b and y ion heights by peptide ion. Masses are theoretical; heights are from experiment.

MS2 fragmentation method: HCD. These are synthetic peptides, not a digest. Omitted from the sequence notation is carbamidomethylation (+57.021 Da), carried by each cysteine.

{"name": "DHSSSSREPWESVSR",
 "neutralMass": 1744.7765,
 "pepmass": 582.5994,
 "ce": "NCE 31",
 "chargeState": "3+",
 "masses": [989.469, 860.426, 763.373, 747.353, 703.837, 660.321, 649.773, 616.805, 573.289, 448.251, 443.686, 430.717, 340.125, 253.093, 175.119],
 "heights": [0.010, 0.060, 0.020, 1.000, 0.320, 0.070, 0.020, 0.030, 0.020, 0.050, 0.010, 0.020, 0.050, 0.380, 0.030],
 "assignment": ["y8", "y7", "y6", "y13 2+", "y12 2+", "y11 2+", "b11 2+", "y10 2+", "y9 2+", "y4", "b8 2+", "y7 2+", "b3", "b2", "y1"]}

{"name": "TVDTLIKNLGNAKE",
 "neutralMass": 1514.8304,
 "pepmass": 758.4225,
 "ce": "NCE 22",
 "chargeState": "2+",
 "masses": [1315.722, 1240.690, 1200.695, 1169.652, 1099.647, 1055.609, 998.588, 986.563, 885.504, 873.479, 771.461, 745.384, 707.899, 684.896, 658.364, 643.366, 631.341, 620.848, 600.851, 585.330, 550.327, 530.282, 518.257, 461.235, 443.256, 417.198, 347.193, 316.150, 276.155, 201.123, 148.060],
 "heights": [0.250, 0.380, 0.060, 0.190, 0.120, 0.090, 0.250, 0.510, 0.110, 0.610, 0.090, 0.520, 0.110, 0.550, 1.000, 0.300, 0.160, 0.210, 0.850, 0.100, 0.040, 0.530, 0.330, 0.120, 0.040, 0.360, 0.250, 0.220, 0.630, 0.380, 0.060],
 "assignment": ["y12", "b12", "y11", "b11", "y10", "b10", "b9", "y9", "b8", "y8", "b7", "y7", "y13 2+", "b13 2+", "y12 2+", "b6", "y6", "b12 2+", "y11 2+", "b11 2+", "y10 2+", "b5", "y5", "y4", "b8 2+", "b4", "y3", "b3", "y2", "b2", "y1"]}

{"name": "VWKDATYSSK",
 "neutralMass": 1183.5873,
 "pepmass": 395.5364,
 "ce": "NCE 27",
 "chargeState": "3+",
 "masses": [899.447, 771.352, 701.362, 656.325, 600.314, 585.288, 543.267, 529.277, 484.240, 450.227, 432.716, 351.184, 321.177, 300.661, 293.148, 286.155, 242.624, 234.145, 161.092, 147.113],
 "heights": [0.220, 1.000, 0.050, 0.170, 0.040, 0.180, 0.930, 0.040, 0.460, 0.470, 0.050, 0.020, 0.530, 0.020, 0.020, 0.110, 0.090, 0.200, 0.010, 0.190],
 "assignment": ["y8", "y7", "b6", "y6", "b5", "y5", "y9 2+", "b4", "y4", "y8 2+", "b7 2+", "b6 2+", "y3", "b5 2+", "y5 2+", "b2", "y4 2+", "y2", "y3 2+", "y1"]}

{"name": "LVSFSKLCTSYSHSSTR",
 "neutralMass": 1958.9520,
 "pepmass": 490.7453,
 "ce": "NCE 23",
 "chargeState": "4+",
 "masses": [757.357, 649.793, 616.297, 593.251, 583.274, 554.263, 505.240, 450.231, 294.148, 213.160],
 "heights": [0.030, 0.030, 0.100, 0.020, 1.000, 0.050, 0.050, 0.020, 0.010, 0.090],
 "assignment": ["y13 2+", "y11 2+", "y16 3+", "y10 2+", "y15 3+", "y14 3+", "y13 3+", "y4", "y5 2+", "b2"]}

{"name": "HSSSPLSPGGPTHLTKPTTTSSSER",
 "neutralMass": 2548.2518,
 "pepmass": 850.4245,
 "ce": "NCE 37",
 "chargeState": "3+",
 "masses": [1853.935, 1756.882, 1642.839, 1545.787, 1444.739, 1307.680, 1242.586, 1206.604, 1194.596, 1163.088, 1119.572, 1105.527, 1093.548, 1076.056, 970.987, 965.453, 927.471, 907.427, 878.945, 868.401, 850.405, 841.436, 821.923, 792.910, 767.353, 722.873, 696.331, 666.305, 621.797, 609.299, 565.258, 483.230, 478.226, 399.162, 391.194, 312.130, 304.162, 225.098, 175.119],
 "heights": [0.040, 0.020, 0.020, 0.020, 0.060, 0.170, 0.010, 0.040, 0.420, 0.050, 0.030, 0.110, 0.190, 0.100, 0.090, 1.000, 0.340, 0.040, 0.040, 0.070, 0.170, 0.020, 0.030, 0.010, 0.060, 0.030, 0.100, 0.050, 0.060, 0.060, 0.050, 0.010, 0.040, 0.120, 0.010, 0.050, 0.010, 0.600, 0.150],
 "assignment": ["y18", "y17", "y15", "y14", "y13", "y12", "b13", "y24 2+", "y11", "y23 2+", "y22 2+", "b12", "y10", "y21 2+", "y19 2+", "y9", "y18 2+", "b10", "y17 2+", "y8", "b9", "b17 2+", "y15 2+", "b16 2+", "y7", "y13 2+", "b7", "y6", "b13 2+", "b6", "y5", "y9 2+", "y4", "b4", "y3", "b3", "y2", "b2", "y1"]}

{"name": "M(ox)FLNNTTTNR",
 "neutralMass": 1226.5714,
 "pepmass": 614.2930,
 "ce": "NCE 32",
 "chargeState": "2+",
 "masses": [1080.543, 933.475, 820.391, 706.348, 636.281, 592.305, 522.238, 491.257, 467.241, 408.195, 390.210, 295.111, 289.162, 175.119],
 "heights": [0.120, 0.670, 1.000, 0.370, 0.010, 0.240, 0.030, 0.230, 0.010, 0.450, 0.110, 0.510, 0.070, 0.100],
 "assignment": ["y9", "y8", "y7", "y6", "b5", "y5", "b4", "y4", "y8 2+", "b3", "y3", "b2", "y2", "y1"]}

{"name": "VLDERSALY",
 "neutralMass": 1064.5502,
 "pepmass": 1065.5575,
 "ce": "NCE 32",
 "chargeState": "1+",
 "masses": [884.484, 853.405, 771.400, 738.378, 700.362, 613.330, 609.336, 457.229, 328.187, 213.160],
 "heights": [0.080, 0.050, 0.040, 1.000, 0.030, 0.100, 0.130, 0.020, 0.030, 0.010],
 "assignment": ["b8", "y7", "b7", "y6", "b6", "b5", "y5", "b4", "b3", "b2"]}

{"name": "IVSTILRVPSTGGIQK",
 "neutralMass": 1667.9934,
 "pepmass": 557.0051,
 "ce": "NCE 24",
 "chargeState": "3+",
 "masses": [787.431, 778.462, 728.928, 685.412, 634.888, 578.346, 521.804, 394.219, 300.192, 213.160],
 "heights": [0.020, 0.090, 1.000, 0.070, 0.050, 0.080, 0.010, 0.020, 0.020, 0.170],
 "assignment": ["y8", "y15 2+", "y14 2+", "y13 2+", "y12 2+", "y11 2+", "y10 2+", "y8 2+", "b3", "b2"]}

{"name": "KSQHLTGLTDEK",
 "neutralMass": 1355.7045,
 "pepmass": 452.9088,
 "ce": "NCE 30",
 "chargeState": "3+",
 "masses": [1081.564, 1013.526, 876.467, 865.489, 763.383, 752.405, 695.383, 662.336, 614.812, 605.807, 605.314, 594.336, 541.285, 507.267, 492.230, 483.772, 481.252, 433.248, 391.182, 376.706, 348.195, 344.193, 297.672, 276.155, 241.130, 216.134, 147.113],
 "heights": [0.020, 0.050, 0.140, 0.070, 0.770, 0.100, 0.060, 0.700, 0.300, 0.120, 0.140, 0.130, 0.220, 0.190, 0.360, 0.040, 1.000, 0.140, 0.180, 0.160, 0.140, 0.040, 0.120, 0.810, 0.190, 0.020, 0.360],
 "assignment": ["b10", "y9", "y8", "b8", "y7", "b7", "b6", "y6", "y11 2+", "b11 2+", "y5", "b5", "b10 2+", "y9 2+", "y4", "b9 2+", "b4", "b8 2+", "y3", "b7 2+", "b6 2+", "b3", "b5 2+", "y2", "b4 2+", "b2", "y1"]}

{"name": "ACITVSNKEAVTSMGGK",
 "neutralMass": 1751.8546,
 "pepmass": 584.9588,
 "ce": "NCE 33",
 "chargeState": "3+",
 "masses": [1307.662, 1208.594, 1121.562, 1074.525, 1007.519, 1003.488, 879.424, 841.416, 761.401, 750.381, 704.859, 681.340, 679.344, 654.335, 604.801, 580.276, 561.285, 504.263, 502.247, 479.228, 446.207, 392.196, 345.159, 261.156, 232.075, 204.134, 147.113],
 "heights": [0.030, 0.170, 0.050, 0.050, 0.090, 0.020, 0.290, 0.090, 0.820, 0.280, 0.890, 0.020, 0.240, 0.260, 0.390, 0.420, 0.100, 0.080, 0.040, 0.170, 0.040, 0.130, 0.090, 0.290, 1.000, 0.120, 0.200],
 "assignment": ["y13", "y12", "y11", "b10", "y10", "b9", "y9", "y16 2+", "y15 2+", "y8", "y14 2+", "b13 2+", "y7", "y13 2+", "y12 2+", "y6", "y11 2+", "y10 2+", "b9 2+", "y5", "b4", "y4", "b3", "y3", "b2", "y2", "y1"]}

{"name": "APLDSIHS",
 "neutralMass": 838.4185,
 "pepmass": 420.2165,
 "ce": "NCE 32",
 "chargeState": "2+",
 "masses": [768.389, 671.336, 558.252, 443.225, 384.698, 367.695, 356.193, 243.109, 169.097, 106.050],
 "heights": [0.120, 0.780, 0.720, 0.170, 0.880, 0.020, 0.060, 1.000, 0.400, 0.010],
 "assignment": ["y7", "y6", "y5", "y4", "y7 2+", "b7 2+", "y3", "y2", "b2", "y1"]}

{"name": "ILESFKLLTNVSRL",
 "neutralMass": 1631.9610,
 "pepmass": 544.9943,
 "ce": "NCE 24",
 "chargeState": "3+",
 "masses": [915.562, 831.497, 802.478, 760.446, 751.440, 718.413, 703.904, 689.394, 639.382, 595.866, 588.346, 522.332, 474.303, 375.235, 356.218, 345.201, 227.175, 132.102],
 "heights": [0.020, 0.020, 0.030, 0.270, 0.020, 0.020, 1.000, 0.060, 0.200, 0.050, 0.050, 0.020, 0.030, 0.050, 0.030, 0.010, 0.250, 0.020],
 "assignment": ["y8", "b7", "y7", "y13 2+", "b13 2+", "b6", "y12 2+", "y6", "y11 2+", "y10 2+", "y5", "y9 2+", "y4", "y3", "b3", "y6 2+", "b2", "y1"]}

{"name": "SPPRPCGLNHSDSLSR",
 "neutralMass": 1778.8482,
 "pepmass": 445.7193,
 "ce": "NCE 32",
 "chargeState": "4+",
 "masses": [915.428, 801.385, 798.389, 703.318, 671.812, 664.326, 623.286, 577.294, 564.946, 543.270, 535.299, 532.595, 500.244, 462.267, 458.218, 401.196, 375.235, 262.151, 185.092, 175.119],
 "heights": [0.030, 0.080, 0.020, 0.010, 0.080, 0.470, 0.020, 0.280, 0.100, 0.020, 0.030, 1.000, 0.020, 0.260, 0.090, 0.180, 0.020, 0.030, 0.130, 0.070],
 "assignment": ["y8", "y7", "y14 2+", "b13 2+", "y12 2+", "y6", "y11 2+", "y5", "y15 3+", "y10 2+", "b5", "y14 3+", "y13 3+", "y4", "y8 2+", "y7 2+", "y3", "y2", "b2", "y1"]}